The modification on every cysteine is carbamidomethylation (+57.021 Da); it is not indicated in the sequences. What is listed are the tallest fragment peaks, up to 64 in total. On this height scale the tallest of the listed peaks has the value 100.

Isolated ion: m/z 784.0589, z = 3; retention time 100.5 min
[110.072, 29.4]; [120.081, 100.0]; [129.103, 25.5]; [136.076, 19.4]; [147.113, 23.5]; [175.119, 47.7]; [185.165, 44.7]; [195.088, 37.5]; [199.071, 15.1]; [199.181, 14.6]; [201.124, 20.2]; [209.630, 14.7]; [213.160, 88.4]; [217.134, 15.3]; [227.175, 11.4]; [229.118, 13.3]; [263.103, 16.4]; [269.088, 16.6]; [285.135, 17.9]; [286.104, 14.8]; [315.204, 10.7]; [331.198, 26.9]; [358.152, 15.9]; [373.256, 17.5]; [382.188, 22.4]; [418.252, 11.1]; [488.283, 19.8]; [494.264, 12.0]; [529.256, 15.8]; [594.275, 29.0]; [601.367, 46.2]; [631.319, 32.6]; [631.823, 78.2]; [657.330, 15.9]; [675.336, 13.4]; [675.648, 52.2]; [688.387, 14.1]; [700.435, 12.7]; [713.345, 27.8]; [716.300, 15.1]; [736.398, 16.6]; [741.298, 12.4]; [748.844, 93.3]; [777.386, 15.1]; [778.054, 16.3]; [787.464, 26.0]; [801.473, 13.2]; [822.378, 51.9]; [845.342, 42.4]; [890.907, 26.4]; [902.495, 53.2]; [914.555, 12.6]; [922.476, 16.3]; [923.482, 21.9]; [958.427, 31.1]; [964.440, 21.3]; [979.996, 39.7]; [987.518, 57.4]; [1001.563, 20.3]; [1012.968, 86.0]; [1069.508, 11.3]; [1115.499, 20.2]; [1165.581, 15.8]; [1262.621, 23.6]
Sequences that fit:
- VLLPFHFPGSFVEEMSDSRR - high, 90%
Mods: none
Bond coverage: 8 of 19
Residues the ladder does not order: V1-L2, P8-D17, S18-R19
Peaks accounted for: 110.07 H immonium | 120.08 F immonium | 175.12 y1 | 185.17 a2 | 209.63 y3^2+ | 213.16 b2 | 382.19 PFH internal | 418.25 y3 | 529.26 PFHF internal | 675.65 y17^3+ | 713.35 y18^3+ | 748.84 y13^2+ | 778.05 prec-H2O^3+ | 822.38 y14^2+ | 890.91 y15^2+ | 964.44 y16^2+ | 1012.97 y17^2+ | 1069.51 y18^2+

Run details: Organism of origin: Homo sapiens. The protease used was trypsin. Precursors were fragmented using HCD.